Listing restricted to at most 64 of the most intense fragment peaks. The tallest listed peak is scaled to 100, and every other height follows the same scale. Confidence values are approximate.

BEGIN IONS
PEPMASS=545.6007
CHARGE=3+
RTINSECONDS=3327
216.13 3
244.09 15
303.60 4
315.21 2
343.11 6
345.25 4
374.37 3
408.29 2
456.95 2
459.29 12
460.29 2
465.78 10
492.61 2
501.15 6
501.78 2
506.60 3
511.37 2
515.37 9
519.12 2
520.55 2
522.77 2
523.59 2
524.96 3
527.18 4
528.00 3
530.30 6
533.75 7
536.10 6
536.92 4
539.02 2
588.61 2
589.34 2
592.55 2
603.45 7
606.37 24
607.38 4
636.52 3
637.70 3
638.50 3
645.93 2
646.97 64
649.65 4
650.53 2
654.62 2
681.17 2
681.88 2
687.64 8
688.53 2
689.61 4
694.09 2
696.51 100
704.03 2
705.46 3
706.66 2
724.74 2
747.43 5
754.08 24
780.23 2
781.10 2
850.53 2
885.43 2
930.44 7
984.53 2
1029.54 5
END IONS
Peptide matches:
1) [+57.0215]-ADVSNRDDVFNAVR - moderate
Peak labels:
* 216.13 = a2
* 244.09 = b2
* 343.11 = b3
* 345.25 = y3
* 408.29 = b7^2
* 459.29 = y4
* 460.29 = y4+i
* 465.78 = b8^2
* 515.37 = b9^2
* 603.45 = y10^2
* 606.37 = y5
* 607.38 = y5+i
* 645.93 = b11^2
* 646.97 = y11^2
* 696.51 = y12^2
* 705.46 = y6
* 754.08 = y13^2
* 930.44 = b8
* 1029.54 = b9

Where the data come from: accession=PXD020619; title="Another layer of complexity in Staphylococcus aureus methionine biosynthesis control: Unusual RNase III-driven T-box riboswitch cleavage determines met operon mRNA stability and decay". Origin (species): Staphylococcus aureus subsp. aureus str. Newman. Sample details: strain: Newman; material: cells; medium: chemically defined medium without methionine; treatment: methionine addition after methionine deprivation; dose: 10 mM methionine; time: 240 min after methionine addition; method: Orbitrap Elite, label-free. Protease used: trypsin. Precursor fragmentation: CID. Fragment tolerance: 0.5 m/z.